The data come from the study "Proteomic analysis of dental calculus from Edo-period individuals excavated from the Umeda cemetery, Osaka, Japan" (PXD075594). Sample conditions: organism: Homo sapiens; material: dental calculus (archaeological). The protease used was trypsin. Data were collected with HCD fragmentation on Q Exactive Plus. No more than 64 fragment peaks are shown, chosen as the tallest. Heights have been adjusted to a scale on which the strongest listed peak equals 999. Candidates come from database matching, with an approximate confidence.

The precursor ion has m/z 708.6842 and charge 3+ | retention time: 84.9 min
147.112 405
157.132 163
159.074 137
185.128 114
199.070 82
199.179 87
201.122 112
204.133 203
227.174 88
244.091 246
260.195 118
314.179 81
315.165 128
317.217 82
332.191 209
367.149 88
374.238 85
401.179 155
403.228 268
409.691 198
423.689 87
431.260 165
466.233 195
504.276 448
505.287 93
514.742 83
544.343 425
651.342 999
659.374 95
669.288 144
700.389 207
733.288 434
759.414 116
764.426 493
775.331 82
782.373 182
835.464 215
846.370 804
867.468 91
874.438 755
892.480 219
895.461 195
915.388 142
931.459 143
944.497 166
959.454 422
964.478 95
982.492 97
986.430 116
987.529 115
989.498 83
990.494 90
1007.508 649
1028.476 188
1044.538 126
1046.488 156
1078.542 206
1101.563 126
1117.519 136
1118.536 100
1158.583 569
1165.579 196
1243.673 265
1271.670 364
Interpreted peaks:
y1+	147.11
y2+	204.13
y3+	332.19
y4+	403.23
y5+	504.28
y6+	651.34
y7+	764.43
y8+	835.46
y9+	892.48
y10+	1007.51
y11+	1078.54
y12+	1165.58
b7+	733.29
b7++	367.15
b8+	846.37
b8++	423.69
b9+	959.45
b10+	1046.49
b11+	1117.52
y3-H2O+	314.18
y3-NH3+	315.17
y10-H2O+	989.50
b7-CH4SO+	669.29
b8-CH4SO+	782.37
b9-CH4SO+	895.46
b10-CH4SO+	982.49
b10-H2O+	1028.48
b10-H2O++	514.74
a9+	931.46
AI-CO internal	157.13
SA internal	159.07
AI internal	185.13
LL-CO internal	199.18
LS internal	201.12
LL internal	227.17
AN(+0.98)G internal	244.09
y10-H2O+ isotope	990.49
Leading candidate: AGM(+15.99)ERGDLLSAN(+0.98)GAIFTAQGK [near certain, 99%]
Modifications: oxidation on M3 and deamidation on N12
Mass error: -0.4 ppm
Intensity explained: 64%
Measured neutral mass: 2123.031 Da
Residues the ladder does not order: A1-D7